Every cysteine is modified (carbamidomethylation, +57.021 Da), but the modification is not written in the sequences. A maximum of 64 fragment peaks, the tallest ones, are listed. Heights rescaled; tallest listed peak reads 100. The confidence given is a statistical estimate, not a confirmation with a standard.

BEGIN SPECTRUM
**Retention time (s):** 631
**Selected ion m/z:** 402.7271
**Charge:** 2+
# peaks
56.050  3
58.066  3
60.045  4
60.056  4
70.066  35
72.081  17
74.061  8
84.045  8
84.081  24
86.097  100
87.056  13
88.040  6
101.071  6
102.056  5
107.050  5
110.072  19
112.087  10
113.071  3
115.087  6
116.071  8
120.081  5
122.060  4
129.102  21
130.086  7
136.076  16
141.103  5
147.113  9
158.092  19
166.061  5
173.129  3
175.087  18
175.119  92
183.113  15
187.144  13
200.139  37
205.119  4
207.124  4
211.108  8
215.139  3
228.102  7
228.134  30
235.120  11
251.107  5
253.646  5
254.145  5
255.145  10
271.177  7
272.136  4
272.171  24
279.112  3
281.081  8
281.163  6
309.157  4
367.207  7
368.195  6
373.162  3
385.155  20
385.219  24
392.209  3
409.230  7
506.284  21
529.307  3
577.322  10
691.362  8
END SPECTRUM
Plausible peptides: {"LNAPHPR": "firm"}
Calculated mass: 803.4402 Da; Error: -0.7 ppm; Share of listed intensity explained: 58%; Bond coverage: 6 of 6; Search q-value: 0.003; Protein: Glutamine--tRNA ligase (GLN4, P13188); Residues: 423-429; Protein's organism: Saccharomyces cerevisiae; Termini: one end was not made by the enzyme; Residues whose order the peaks leave open: none
Peak annotations:
Imm-L/I	86.097
y1	175.119
a2	200.139
Imm-P	70.066
b2	228.134
y2	272.171
y4	506.284
y1-NH3	158.092
Imm-H	110.072
Imm-N	87.056
PH internal	235.120
Imm-R-NH3	112.087
y2-NH3	255.145
y5	577.322
b2-NH3	211.108
y6	691.362
y3	409.230
a3	271.177
b3-H2O	281.163
y4^2+	253.646
PH-CO internal	207.124

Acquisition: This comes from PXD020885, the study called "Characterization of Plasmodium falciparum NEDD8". Sampled organism(s): Saccharomyces cerevisiae. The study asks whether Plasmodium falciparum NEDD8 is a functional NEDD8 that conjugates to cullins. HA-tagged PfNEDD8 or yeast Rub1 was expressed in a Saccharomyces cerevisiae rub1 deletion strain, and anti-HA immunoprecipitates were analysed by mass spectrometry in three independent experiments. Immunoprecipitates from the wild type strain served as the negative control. Sample conditions: strain: BY4741; material: anti-HA immunoprecipitate of cell lysate; genotype: rub1 deletion expressing HA-tagged P. falciparum NEDD8; treatment: anti-HA immunoprecipitation; medium: YPD; extract: in-gel tryptic digest. Proteolysis: trypsin. Fragment spectra were generated by HCD and measured on Q Exactive HF.